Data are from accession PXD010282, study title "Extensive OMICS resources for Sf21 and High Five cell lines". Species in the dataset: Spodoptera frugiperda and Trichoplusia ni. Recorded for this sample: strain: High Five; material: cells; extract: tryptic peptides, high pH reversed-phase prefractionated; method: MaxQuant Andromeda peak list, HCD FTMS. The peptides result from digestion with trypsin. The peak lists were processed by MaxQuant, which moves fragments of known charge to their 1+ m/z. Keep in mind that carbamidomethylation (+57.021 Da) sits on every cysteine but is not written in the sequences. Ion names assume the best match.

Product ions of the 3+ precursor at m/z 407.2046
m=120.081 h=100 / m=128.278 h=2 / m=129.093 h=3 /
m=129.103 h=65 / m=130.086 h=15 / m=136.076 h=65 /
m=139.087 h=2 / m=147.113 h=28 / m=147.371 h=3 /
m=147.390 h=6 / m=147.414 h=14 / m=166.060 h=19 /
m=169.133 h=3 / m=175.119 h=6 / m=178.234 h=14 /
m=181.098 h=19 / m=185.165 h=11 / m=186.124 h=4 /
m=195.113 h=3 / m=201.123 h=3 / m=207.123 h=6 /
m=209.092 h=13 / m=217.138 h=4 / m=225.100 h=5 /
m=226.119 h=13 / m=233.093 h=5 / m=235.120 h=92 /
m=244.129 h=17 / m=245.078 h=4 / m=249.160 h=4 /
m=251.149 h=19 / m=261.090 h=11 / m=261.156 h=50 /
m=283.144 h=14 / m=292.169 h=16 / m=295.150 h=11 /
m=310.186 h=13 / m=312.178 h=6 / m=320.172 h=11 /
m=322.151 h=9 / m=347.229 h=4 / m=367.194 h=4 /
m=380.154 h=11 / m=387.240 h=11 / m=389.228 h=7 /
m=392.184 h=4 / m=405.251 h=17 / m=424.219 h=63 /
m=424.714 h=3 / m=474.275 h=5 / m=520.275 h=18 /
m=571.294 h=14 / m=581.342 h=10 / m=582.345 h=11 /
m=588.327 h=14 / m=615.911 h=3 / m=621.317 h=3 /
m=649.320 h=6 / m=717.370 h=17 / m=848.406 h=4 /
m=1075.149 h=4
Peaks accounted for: 147.11 = y1; 261.16 = y2; 424.22 = y3; 571.29 = y4; 292.17 = b2; 405.25 = b3; 520.28 = b4; 649.32 = b5; 129.10 = y1-18; 130.09 = y1-17; 244.13 = y2-17; 387.24 = b3-18; 245.08 = int. DE; 392.18 = int. YLD; 120.08 = imm F; 136.08 = imm Y
Best hit: KYLDEFYNK (confidence 99%)
PTMs: none
Mass error: -0.1 ppm
Share of listed intensity explained: 52%
Bond coverage: 7 of 8
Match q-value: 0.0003
Source protein: Ubiquitin-conjugating enzyme E2 C (LOC113494417, A0A7E5VK11)
Taxon: Trichoplusia ni
Order not shown by the fragments: K1-Y2